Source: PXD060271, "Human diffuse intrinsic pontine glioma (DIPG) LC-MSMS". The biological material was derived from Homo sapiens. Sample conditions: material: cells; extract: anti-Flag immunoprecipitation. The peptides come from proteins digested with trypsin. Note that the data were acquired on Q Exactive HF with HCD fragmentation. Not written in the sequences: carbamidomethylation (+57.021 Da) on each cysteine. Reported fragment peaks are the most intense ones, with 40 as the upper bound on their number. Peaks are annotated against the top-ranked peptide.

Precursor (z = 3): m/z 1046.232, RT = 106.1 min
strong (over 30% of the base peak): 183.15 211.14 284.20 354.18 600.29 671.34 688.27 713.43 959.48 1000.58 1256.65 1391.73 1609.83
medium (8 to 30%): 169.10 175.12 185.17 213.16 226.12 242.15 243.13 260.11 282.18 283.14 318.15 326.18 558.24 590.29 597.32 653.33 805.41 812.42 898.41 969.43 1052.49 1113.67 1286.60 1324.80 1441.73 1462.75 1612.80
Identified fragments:
175.12: y1
713.43: y6
1000.58: y9
1113.67: y10
1391.73: y25^2
1462.75: y27^2
213.16: b2
284.20: b3
185.17: a2
226.12: int(APG)
242.15: int(VAA)
282.18: int(APL)
283.14: int(NAP)
318.15: int(PGY)
Proposed sequence: LVAAPLFELYDNAPGYGPIISSLPQLLSR with a sodium ion in place of a proton (+21.982 Da); the site is not settled (possible)
Observed mass: 3135.674 Da